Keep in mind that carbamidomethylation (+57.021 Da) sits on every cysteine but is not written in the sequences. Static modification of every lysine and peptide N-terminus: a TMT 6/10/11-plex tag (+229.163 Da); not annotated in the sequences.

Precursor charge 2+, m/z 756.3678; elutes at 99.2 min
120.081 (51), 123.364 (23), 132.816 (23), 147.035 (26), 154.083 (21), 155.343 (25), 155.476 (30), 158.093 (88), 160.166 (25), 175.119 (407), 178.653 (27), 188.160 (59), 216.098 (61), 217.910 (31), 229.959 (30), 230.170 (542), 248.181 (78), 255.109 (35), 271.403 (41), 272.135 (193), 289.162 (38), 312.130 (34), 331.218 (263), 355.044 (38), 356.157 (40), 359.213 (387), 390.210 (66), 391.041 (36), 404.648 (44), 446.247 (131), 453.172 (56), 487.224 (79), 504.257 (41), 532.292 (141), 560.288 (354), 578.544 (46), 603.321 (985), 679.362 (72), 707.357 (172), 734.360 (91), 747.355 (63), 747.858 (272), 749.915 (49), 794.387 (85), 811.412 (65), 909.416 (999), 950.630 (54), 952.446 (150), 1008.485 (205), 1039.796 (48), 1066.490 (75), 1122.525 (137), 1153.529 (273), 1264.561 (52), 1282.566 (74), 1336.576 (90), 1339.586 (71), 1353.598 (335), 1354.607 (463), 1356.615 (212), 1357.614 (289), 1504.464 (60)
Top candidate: ESNFSDVNTNR
Estimated confidence: confident
Modified residues: only the fixed ones; Chemical formula: C59[13C]4H99N18[15N]O24; Monoisotopic mass: 1510.7215 Da; Source protein: G-protein coupled receptor-associated protein LMBRD2 (LMBRD2, Q68DH5); Taxon: Homo sapiens; Residues whose order the peaks leave open: none
Ions assigned:
175.119 y1+
289.162 y2+
390.210 y3+
504.257 y4+
603.321 y5+
952.446 y8+
1066.490 y9+
1153.529 y10+
359.213 b1+
446.247 b2+
560.288 b3+
707.357 b4+
794.387 b5+
909.416 b6+
1008.485 b7+
1122.525 b8+
158.093 y1-NH3+
272.135 y2-NH3+
487.224 y4-NH3+
331.218 a1+
532.292 a3+
679.362 a4+
747.858 prec-NH3++
216.098 int NT
120.081 F immonium
230.170 whole tag

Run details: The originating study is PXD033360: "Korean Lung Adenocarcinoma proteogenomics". Taxonomy: Homo sapiens. Sample conditions: material: lung tissue; clinical group: never-smoker lung adenocarcinoma without EGFR or ALK alteration; extract: tryptic peptides, high-pH reversed-phase fraction, global proteome; fraction: 13. Digested with trypsin. The mass spectrometer used was Q Exactive, with HCD as the fragmentation method.